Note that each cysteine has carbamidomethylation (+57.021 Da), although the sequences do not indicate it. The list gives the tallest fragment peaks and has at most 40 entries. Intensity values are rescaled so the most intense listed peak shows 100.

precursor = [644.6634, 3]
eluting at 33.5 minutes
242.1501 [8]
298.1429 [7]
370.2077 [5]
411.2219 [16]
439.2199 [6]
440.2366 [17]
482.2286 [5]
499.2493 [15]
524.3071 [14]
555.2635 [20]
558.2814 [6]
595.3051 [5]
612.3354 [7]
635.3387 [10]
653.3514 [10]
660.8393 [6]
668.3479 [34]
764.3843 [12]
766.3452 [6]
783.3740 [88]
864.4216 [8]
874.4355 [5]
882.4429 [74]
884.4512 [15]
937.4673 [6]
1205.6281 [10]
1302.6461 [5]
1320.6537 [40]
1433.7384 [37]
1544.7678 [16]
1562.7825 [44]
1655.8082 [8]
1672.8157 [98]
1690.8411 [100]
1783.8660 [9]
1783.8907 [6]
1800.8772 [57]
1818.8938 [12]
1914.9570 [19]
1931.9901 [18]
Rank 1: LQQELDD[Dehydrated]LLVDLDHQR
Confidence in the match: 75%
Other contenders: LQQELD[Dehydrated]DLLVDLDHQR (10%)
The doubt is over which residue is modified.
Organism: Mus musculus; Measured neutral mass: 1930.968 Da
Annotation for the first candidate: [(440.2366, "y3 +HQR"), (555.2635, "y4 +D"), (668.3479, "y5 +L"), (783.3740, "y6 +D"), (882.4429, "y7 +V"), (1205.6281, "y10 +D[Dehydrated]LL"), (1320.6537, "y11 +D"), (1433.7384, "y12 +L"), (1562.7825, "y13 +E"), (1690.8411, "y14 +Q"), (1818.8938, "y15 +Q"), (242.1501, "b2 +LQ"), (370.2077, "b3 +Q"), (499.2493, "b4 +E"), (612.3354, "b5 +L"), (937.4673, "b8 +DD[Dehydrated]L"), (766.3452, "y6-NH3"), (1302.6461, "y11-H2O"), (1544.7678, "y13-H2O"), (1672.8157, "y14-H2O"), (1800.8772, "y15-H2O"), (482.2286, "b4-NH3"), (595.3051, "b5-NH3"), (1931.9901, "precursor"), (439.2199, "internal-LDD[Dehydrated]L")]

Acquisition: The sample material stems from Mus musculus. Experimental condition: material: bone marrow myeloma cells; treatment: immunoprecipitation with anti-YBX1 antibody; extract: YBX1 immunoprecipitate, in-gel trypsin digest. The digestion used trypsin. Data were collected with CID fragmentation on Q Exactive HF.